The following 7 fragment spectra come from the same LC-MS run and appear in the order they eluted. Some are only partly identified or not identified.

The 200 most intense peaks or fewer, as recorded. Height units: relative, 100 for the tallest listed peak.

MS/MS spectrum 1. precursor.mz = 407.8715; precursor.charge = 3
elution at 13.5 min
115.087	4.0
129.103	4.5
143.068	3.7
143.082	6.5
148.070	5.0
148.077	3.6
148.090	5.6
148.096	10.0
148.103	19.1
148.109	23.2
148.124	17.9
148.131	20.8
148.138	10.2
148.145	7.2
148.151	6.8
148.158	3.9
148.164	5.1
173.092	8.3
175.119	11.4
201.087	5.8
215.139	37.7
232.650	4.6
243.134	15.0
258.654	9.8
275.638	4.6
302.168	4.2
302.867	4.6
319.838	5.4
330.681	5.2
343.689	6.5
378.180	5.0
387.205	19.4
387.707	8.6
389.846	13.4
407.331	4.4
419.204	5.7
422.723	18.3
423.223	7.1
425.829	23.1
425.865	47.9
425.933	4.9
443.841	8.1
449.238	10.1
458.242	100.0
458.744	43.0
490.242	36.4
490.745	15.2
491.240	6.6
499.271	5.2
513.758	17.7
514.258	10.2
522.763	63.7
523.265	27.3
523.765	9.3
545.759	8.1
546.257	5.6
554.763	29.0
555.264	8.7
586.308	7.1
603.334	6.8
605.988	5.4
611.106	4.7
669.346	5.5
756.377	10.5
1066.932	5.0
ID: IEAASM[Oxidation]SGAGRR
Conf.: 99%
Mods: oxidation on M6
Monoisotopic mass: 1220.5932 Da
Precursor error: -0.4 ppm
Share of listed intensity explained: 54%
Neutral mass: 1220.593 Da
Residues the ladder does not order: S5-M6, G8-R11
Ion assignments: {"175.119": "y1", "215.139": "a2", "243.134": "b2", "258.654": "y5 2+", "302.168": "y6 2+", "387.205": "y8-CH4SO 2+", "387.707": "y8-CH4SO 2+ isotope", "419.204": "y8 2+", "458.242": "y10-CH4SO 2+", "458.744": "y10-CH4SO 2+ isotope", "490.242": "y10 2+", "490.745": "y10 2+ isotope", "499.271": "y5-NH3", "522.763": "y11-CH4SO 2+", "523.265": "y11-CH4SO 2+ isotope", "523.765": "y11-CH4SO 2+ 2nd isotope", "545.759": "y11-H2O 2+", "546.257": "y11-H2O 2+ isotope", "554.763": "y11 2+", "555.264": "y11 2+ isotope", "586.308": "y6-NH3", "603.334": "y6"}

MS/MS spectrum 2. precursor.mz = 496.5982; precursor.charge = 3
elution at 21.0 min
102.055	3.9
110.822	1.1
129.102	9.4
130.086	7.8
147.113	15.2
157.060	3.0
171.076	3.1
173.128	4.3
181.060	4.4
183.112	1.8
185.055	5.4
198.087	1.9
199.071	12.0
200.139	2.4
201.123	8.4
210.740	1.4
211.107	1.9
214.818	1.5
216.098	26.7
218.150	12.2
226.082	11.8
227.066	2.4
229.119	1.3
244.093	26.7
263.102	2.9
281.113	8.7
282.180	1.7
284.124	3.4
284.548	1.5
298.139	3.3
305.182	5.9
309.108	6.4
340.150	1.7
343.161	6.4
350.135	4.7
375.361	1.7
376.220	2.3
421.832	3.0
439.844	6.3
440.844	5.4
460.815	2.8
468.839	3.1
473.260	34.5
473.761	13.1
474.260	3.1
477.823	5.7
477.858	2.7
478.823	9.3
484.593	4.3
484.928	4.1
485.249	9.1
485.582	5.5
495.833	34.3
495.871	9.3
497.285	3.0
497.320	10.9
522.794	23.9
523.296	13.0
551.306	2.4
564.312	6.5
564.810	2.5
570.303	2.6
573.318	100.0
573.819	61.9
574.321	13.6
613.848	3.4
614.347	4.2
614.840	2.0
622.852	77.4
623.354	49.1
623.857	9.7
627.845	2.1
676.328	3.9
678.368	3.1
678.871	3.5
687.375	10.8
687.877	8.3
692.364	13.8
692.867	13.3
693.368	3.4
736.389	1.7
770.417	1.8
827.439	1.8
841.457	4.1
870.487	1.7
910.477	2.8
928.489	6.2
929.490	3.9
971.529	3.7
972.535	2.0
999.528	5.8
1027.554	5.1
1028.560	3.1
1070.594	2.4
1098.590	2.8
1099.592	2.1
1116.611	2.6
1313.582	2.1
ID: NEVTVLRGENASAK
Conf.: 99%
Mods: none
Monoisotopic mass: 1486.7740 Da
Precursor error: -0.8 ppm
Share of listed intensity explained: 69%
Neutral mass: 1486.773 Da
Residues the ladder does not order: L6-R7, G8-N10
Ion assignments: {"102.055": "immonium E", "129.102": "y1-H2O", "130.086": "y1-NH3", "147.113": "y1", "200.139": "y2-H2O", "201.123": "y2-NH3", "211.107": "int(EV-H2O)", "216.098": "a2", "218.150": "y2", "226.082": "b2-H2O", "227.066": "b2-NH3", "229.119": "int(EV)", "244.093": "b2", "305.182": "y3", "343.161": "b3", "376.220": "y4", "473.260": "y9 2+", "473.761": "y9 2+ isotope", "474.260": "y9 2+ 2nd isotope", "522.794": "y10 2+", "523.296": "y10 2+ isotope", "564.312": "y11-H2O 2+", "564.810": "y11-H2O 2+ isotope", "573.318": "y11 2+", "573.819": "y11 2+ isotope", "574.321": "y11 2+ 2nd isotope", "613.848": "y12-H2O 2+", "614.347": "y12-H2O 2+ isotope", "622.852": "y12 2+", "623.354": "y12 2+ isotope", "623.857": "y12 2+ 2nd isotope", "676.328": "y7", "678.368": "y13-H2O 2+", "678.871": "y13-H2O 2+ isotope", "687.375": "y13 2+", "687.877": "y13 2+ isotope", "928.489": "y9-NH3", "929.490": "y9-NH3 isotope", "1027.554": "y10-NH3", "1028.560": "y10-NH3 isotope"}

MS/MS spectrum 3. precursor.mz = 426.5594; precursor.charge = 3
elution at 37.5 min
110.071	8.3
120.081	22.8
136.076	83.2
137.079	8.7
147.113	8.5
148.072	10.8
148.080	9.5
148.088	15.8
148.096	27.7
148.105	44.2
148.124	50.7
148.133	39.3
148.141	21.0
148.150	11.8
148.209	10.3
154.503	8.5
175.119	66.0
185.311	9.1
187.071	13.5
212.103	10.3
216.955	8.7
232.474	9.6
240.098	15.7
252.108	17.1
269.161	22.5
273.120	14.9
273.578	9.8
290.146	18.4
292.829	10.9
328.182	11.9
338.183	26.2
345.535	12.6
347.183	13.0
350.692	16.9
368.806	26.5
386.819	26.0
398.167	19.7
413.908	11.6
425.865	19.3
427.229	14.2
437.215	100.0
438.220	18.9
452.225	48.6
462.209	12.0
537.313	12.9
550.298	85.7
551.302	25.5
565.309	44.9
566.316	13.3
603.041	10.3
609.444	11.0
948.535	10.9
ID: TVHNLYLFDR
Conf.: 98%
Mods: none
Monoisotopic mass: 1276.6564 Da
Precursor error: -0.0 ppm
Share of listed intensity explained: 51%
Neutral mass: 1276.656 Da
Residues the ladder does not order: T1-H3
Ion assignments: {"110.071": "immonium H", "120.081": "immonium F", "136.076": "immonium Y", "137.079": "immonium Y isotope", "175.119": "y1", "252.108": "int(HN)", "273.120": "y2-NH3", "290.146": "y2", "338.183": "b3", "437.215": "y3", "438.220": "y3 isotope", "452.225": "b4", "537.313": "a5", "550.298": "y4", "551.302": "y4 isotope", "565.309": "b5", "566.316": "b5 isotope"}

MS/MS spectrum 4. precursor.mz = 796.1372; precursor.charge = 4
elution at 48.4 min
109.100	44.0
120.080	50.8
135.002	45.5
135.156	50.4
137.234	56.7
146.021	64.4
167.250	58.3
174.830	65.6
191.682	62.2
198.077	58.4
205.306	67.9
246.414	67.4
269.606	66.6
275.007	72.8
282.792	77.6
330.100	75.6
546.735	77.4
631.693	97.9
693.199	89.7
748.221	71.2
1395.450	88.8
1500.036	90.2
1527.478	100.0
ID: unknown
Neutral mass: 3180.520 Da

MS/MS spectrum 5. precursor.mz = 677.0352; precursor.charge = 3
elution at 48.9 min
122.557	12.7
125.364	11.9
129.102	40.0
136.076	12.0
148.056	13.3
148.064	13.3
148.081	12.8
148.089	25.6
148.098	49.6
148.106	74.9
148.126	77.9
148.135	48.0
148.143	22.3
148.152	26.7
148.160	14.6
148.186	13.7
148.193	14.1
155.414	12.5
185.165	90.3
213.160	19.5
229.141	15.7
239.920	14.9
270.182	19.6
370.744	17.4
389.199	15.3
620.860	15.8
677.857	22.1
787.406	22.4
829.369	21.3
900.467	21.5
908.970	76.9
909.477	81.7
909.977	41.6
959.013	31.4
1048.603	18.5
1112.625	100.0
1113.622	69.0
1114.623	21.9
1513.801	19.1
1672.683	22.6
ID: LVGSVDSMKPVLQSLYHR
Conf.: 90%
Mods: none
Monoisotopic mass: 2028.0826 Da
Precursor error: +0.6 ppm
Share of listed intensity explained: 46%
Neutral mass: 2028.084 Da
Residues the ladder does not order: L1-V2, S4-V5, D6-M8, P10-R18
Ion assignments: {"136.076": "immonium Y", "148.081": "y2-NH3 2+", "185.165": "a2", "213.160": "b2", "270.182": "b3", "620.860": "y10 2+", "787.406": "y13 2+", "908.970": "y16 2+", "909.477": "y16 2+ isotope", "909.977": "y16 2+ 2nd isotope", "1112.625": "y9", "1113.622": "y9 isotope", "1114.623": "y9 2nd isotope"}

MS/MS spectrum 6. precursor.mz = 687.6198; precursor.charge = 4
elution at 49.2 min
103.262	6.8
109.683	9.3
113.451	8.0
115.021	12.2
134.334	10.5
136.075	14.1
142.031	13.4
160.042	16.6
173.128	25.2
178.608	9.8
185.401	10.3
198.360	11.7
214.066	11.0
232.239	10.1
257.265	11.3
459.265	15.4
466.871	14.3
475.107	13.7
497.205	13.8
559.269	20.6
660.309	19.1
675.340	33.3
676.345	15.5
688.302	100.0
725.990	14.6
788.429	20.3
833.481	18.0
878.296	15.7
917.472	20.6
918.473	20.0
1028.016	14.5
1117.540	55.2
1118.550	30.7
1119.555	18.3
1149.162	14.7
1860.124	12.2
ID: no peptide assigned
Neutral mass: 2746.450 Da

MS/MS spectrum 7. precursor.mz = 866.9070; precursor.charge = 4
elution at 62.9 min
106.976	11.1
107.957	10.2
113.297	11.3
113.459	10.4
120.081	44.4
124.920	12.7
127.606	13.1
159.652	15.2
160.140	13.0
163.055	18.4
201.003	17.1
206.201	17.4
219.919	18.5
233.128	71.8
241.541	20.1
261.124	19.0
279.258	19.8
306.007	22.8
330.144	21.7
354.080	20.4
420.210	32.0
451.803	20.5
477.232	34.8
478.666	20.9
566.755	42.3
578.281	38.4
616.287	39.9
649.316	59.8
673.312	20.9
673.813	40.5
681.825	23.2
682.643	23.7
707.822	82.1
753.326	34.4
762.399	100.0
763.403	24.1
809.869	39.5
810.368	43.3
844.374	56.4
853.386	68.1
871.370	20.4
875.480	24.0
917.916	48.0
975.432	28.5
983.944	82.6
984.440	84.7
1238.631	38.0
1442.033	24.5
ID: none found
Neutral mass: 3463.599 Da

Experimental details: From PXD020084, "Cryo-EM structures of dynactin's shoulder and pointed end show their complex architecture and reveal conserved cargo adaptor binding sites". The analysed material came from Homo sapiens. Sample conditions: run type: fraction series; material: purified dynactin complex from brain; treatment: BS3 crosslinking; dose: 1.5 mM BS3; time: 2 hours crosslinking at 4 °C; extract: strong cation exchange crosslink enrichment; fraction: SCX fractions 18-19. The digestion used trypsin. Acquired on Orbitrap Fusion Lumos.